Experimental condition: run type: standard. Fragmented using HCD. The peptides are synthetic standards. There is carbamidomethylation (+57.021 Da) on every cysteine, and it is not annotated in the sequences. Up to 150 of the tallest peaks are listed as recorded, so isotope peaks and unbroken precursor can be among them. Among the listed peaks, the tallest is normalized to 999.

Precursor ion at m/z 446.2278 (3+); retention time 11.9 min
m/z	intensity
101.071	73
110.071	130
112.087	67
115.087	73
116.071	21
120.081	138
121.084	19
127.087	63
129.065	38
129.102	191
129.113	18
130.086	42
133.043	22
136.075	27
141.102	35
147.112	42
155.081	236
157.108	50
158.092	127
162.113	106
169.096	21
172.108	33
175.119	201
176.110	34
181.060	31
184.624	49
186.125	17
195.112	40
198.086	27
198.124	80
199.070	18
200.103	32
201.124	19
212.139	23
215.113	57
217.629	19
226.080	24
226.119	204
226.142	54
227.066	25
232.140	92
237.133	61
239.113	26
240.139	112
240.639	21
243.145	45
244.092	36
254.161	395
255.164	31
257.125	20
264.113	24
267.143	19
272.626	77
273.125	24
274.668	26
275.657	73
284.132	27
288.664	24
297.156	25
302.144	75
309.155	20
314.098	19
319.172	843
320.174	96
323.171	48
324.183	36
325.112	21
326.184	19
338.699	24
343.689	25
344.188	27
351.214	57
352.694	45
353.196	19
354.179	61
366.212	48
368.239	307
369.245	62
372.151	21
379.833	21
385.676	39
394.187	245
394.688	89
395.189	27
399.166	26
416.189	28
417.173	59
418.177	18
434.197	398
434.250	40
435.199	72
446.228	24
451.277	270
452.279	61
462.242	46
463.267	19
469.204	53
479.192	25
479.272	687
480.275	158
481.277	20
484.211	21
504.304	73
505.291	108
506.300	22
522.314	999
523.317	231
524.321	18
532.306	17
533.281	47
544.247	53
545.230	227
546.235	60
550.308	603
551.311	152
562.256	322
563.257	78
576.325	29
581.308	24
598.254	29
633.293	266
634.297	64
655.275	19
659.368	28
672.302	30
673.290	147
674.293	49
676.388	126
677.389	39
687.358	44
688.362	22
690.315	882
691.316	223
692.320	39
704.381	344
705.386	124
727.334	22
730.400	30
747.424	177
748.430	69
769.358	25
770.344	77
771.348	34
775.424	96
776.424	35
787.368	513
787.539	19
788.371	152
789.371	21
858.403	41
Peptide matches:
1) RPPQAPGAQDSGR (confidence 99%)
Calculated mass: 1335.6644 Da
Precursor mass error: -2.1 ppm
Share of listed intensity explained: 84%
Bonds covered: 11 of 12
Neutral mass: 1335.662 Da
Order not shown by the fragments: R1-P2
Matched peaks: immonium Q 101.071, immonium R-NH3 112.087, int(PG-CO) 127.087, int(GA) 129.065, a_1 129.113, int(AP-CO) 141.102, int(PG) 155.081, y_1-H2O 157.108, y_1-NH3 158.092, int(AP) 169.096, int(QA-CO) 172.108, y_1 175.119, b_3²⁺ 176.110, int(PP) 195.112, int(PQ-CO) 198.124, int(QA) 200.103, y_2-NH3 215.113, int(PQ) 226.119, y_2 232.140, b_2-NH3 237.133, b_4²⁺ 240.139, b_4²⁺ 13C 240.639, int(QD) 244.092, b_2 254.161, b_2 13C 255.164, int(GAQ) 257.125, b_5-NH3²⁺ 267.143, y_5-H2O²⁺ 272.626, y_5-H2O²⁺ 13C 273.125, b_5²⁺ 275.657, int(PQA) 297.156, y_3-NH3 302.144, y_3 319.172, y_3 13C 320.174, int(PPQ) 323.171, b_6²⁺ 324.183, b_7-H2O²⁺ 343.689, b_3 351.214, b_7²⁺ 352.694, b_7²⁺ 13C 353.196, int(QAPG) 354.179, int(GAQD) 372.151, y_8-NH3²⁺ 385.676, y_8²⁺ 394.187, y_8²⁺ 13C 394.688, y_8²⁺ 13C2 395.189, y_4-H2O 416.189, y_4-NH3 417.173, y_4-NH3 13C 418.177, y_4 434.197, y_4 13C 435.199, p³⁺ 446.228, a_4 451.277, a_4 13C 452.279, b_4-NH3 462.242, int(PGAQD) 469.204, b_4 479.272, b_4 13C 480.275, b_4 13C2 481.277, a_5 522.314, a_5 13C 523.317, a_5 13C2 524.321, b_5-NH3 533.281, y_5-H2O 544.247, y_5-NH3 545.230, y_5-NH3 13C 546.235, b_5 550.308, b_5 13C 551.311, y_5 562.256, y_5 13C 563.257, y_6 633.293, y_6 13C 634.297, y_7-H2O 672.302, y_7-NH3 673.290, y_7-NH3 13C 674.293, a_7 676.388, a_7 13C 677.389, b_7-NH3 687.358, b_7-NH3 13C 688.362, y_7 690.315, y_7 13C 691.316, y_7 13C2 692.320, b_7 704.381, b_7 13C 705.386, a_8 747.424, a_8 13C 748.430, y_8-H2O 769.358, y_8-NH3 770.344, y_8-NH3 13C 771.348, b_8 775.424, b_8 13C 776.424, y_8 787.368, y_8 13C 788.371, y_8 13C2 789.371, y_9 858.403